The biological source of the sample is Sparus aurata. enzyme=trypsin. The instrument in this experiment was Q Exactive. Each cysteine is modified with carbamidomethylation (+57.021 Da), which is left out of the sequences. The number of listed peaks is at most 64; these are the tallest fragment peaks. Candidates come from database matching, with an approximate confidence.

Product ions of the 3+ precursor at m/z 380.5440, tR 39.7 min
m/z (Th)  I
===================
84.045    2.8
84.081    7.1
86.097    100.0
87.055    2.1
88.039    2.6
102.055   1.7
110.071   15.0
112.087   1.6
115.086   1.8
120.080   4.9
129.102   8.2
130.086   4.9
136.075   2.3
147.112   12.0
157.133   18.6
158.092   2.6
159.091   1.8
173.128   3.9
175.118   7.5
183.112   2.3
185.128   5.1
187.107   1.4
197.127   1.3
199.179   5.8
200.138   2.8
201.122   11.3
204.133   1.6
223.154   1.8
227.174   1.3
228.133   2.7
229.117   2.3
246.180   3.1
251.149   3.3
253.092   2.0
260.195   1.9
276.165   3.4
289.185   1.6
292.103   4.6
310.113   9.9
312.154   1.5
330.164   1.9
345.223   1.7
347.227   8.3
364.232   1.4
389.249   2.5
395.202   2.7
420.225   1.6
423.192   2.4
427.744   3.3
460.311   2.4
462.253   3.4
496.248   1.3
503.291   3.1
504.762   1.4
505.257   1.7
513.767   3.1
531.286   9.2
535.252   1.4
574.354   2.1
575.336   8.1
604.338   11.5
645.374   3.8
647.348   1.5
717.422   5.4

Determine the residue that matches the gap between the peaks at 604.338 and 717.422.
The peaks are 113.084 apart, matching leucine or isoleucine (L/I) with residue mass 113.084.

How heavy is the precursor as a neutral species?
(m/z − 1.00728) × 3 = 1138.610 Da.

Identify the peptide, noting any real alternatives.
LGDHITNLTR
Estimated confidence: firm
Next best: none in contention

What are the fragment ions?
ion	m/z
y1	175.118
y2	276.165
y3	389.249
y4	503.291
y5	604.338
y6	717.422
y7++	427.744
y9++	513.767
b4	423.192
y1-NH3	158.092
y9-H2O++	504.762
y9-NH3++	505.257
a4	395.202
int NL-CO	200.138
int HI-CO	223.154
int NL	228.133
int HI	251.149
int DH	253.092
int GDH	310.113
imm(L/I)	86.097
imm(N)	87.055
imm(D)	88.039
imm(H)	110.071
imm(R-NH3)	112.087

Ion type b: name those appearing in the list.
b4.

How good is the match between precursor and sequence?
The m/z calculates to 380.5438, so the error is +0.6 ppm.